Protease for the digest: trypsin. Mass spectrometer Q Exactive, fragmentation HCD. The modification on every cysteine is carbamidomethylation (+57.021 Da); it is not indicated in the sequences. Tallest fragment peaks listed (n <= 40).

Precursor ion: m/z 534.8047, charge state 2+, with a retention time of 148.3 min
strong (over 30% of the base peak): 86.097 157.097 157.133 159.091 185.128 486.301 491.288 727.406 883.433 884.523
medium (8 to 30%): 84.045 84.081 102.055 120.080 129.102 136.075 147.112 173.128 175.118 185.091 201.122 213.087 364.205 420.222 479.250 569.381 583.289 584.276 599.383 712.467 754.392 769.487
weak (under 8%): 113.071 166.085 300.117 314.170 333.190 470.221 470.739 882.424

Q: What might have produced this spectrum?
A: SPN[Deamidated]GIIPTLR
Confidence: 0.99
Alternative assignments: none close

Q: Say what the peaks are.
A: [(86.097, "immonium L/I"), (157.097, "a2"), (175.118, "y1"), (185.091, "b2"), (213.087, "internal PN[Deamidated]"), (300.117, "b3"), (470.221, "b5"), (486.301, "y4"), (491.288, "y9^2"), (599.383, "y5"), (712.467, "y6"), (769.487, "y7"), (884.523, "y8")]

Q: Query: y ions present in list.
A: y1, y4, y5, y6, y7, y8 and y9.

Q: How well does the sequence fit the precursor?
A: Error -2.5 ppm vs. calculated m/z 534.8060.

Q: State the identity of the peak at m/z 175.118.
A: At m/z 175.118: y1, corresponding to the last residue (R), charge 1+.

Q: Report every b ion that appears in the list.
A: b2, b3 and b5.